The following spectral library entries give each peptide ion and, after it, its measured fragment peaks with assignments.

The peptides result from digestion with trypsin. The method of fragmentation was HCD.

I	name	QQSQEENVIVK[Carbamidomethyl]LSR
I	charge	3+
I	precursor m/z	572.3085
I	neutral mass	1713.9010
peak_mz      Rel. Int. %  label
120.08       26
123.99       11
127.09       16
128.08       11
129.07       33
129.10       58
130.09       27
136.08       30
141.10       21
146.09       12
147.11       40
155.08       12
156.08       9
157.13       27
158.09       10           y(1)-17
159.08       10
169.10       20
173.13       9
175.12       55           y(1)
178.05       8
181.13       8
183.11       9
183.15       9
185.13       28
185.17       23
186.12       50
195.08       10
197.13       9
199.07       12
199.18       22
201.12       14
210.03       100
211.14       8
212.10       11
213.09       8
213.16       15
214.12       41
216.10       14
226.08       8
227.18       15
229.12       8
239.11       13           b(2)-18
240.10       28           b(2)-17
241.08       16
244.09       10
246.18       16
253.13       10
260.20       9
262.15       14           y(2)
268.17       9
284.20       8
327.13       12           b(3)-17
327.20       18           internal NVI
355.13       9
375.24       20           y(3)
454.20       9            b(4)-18
560.35       26           y(4)
583.25       9            b(5)-18
607.30       10
659.42       50           y(5)
772.50       40           y(6)
826.33       16           b(7)-18
871.58       8            y(7)
985.62       8            y(8)
ID confidence: 90%